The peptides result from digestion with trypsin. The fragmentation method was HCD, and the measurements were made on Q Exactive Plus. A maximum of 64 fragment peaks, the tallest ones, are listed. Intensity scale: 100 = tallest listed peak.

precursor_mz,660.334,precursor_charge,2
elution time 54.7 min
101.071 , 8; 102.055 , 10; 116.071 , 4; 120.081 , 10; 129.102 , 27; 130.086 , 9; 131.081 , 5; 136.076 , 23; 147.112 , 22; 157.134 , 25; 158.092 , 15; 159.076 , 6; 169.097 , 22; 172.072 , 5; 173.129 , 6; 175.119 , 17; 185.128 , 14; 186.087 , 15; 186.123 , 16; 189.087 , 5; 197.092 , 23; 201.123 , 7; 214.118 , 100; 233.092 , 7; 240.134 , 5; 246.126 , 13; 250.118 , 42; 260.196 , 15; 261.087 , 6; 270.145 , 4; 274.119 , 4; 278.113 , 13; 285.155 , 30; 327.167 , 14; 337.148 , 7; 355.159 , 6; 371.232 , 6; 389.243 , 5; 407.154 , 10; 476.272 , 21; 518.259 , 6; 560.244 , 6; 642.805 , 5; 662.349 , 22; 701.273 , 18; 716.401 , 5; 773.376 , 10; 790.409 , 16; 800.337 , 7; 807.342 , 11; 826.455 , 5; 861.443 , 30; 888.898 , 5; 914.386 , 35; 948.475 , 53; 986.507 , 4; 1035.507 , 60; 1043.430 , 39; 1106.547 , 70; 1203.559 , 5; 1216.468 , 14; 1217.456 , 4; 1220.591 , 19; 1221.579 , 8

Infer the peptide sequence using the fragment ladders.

The neutral mass of the precursor (m/z 660.334, 2+) is 1318.653 Da.

y series from the C-terminal end, starting value H2O + H+ (19.018):
y1 147.112: +128.094 = K
y2 260.196: +113.084 = L/I
y3 389.243: +129.047 = E
y4 476.272: +87.029 = S
y5 662.349: +186.077 = W
y6 790.409: +128.060 = Q
y7 861.443: +71.034 = A
y8 948.475: +87.032 = S
y9 1035.507: +87.032 = S
y10 1106.547: +71.040 = A
y11 1220.591: +114.044 = N
Final y -> MH+: 99.07 = V

Starting from a proton (1.007), the b series reads from the N-terminus:
b2 214.118: +213.111 = a gap that may be G + R, or N + V (this step gives no order)
b3 285.155: +71.037 = A

The matching sequence is VNASSAQWSELK, which has a calculated mass of 1318.652 Da. Telling L from I takes more than these masses.

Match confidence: confident
Fragment annotation: y1 = 147.11, y2 = 260.20, y3 = 389.24, y4 = 476.27, y5 = 662.35, y6 = 790.41, y7 = 861.44, y8 = 948.48, y9 = 1035.51, y9++ = 518.26, y10 = 1106.55, y11 = 1220.59, b2 = 214.12, b3 = 285.16, y1-H2O = 129.10, y1-NH3 = 130.09, y3-H2O = 371.23, y6-NH3 = 773.38, y11-NH3 = 1203.56, b2-NH3 = 197.09, b4-NH3 = 355.16, b10-NH3 = 1043.43, a2 = 186.12, internal AS-CO = 131.08, internal NA-CO = 158.09, internal AS = 159.08, internal NA = 186.09, internal WS = 274.12, immonium Q = 101.07, immonium E = 102.06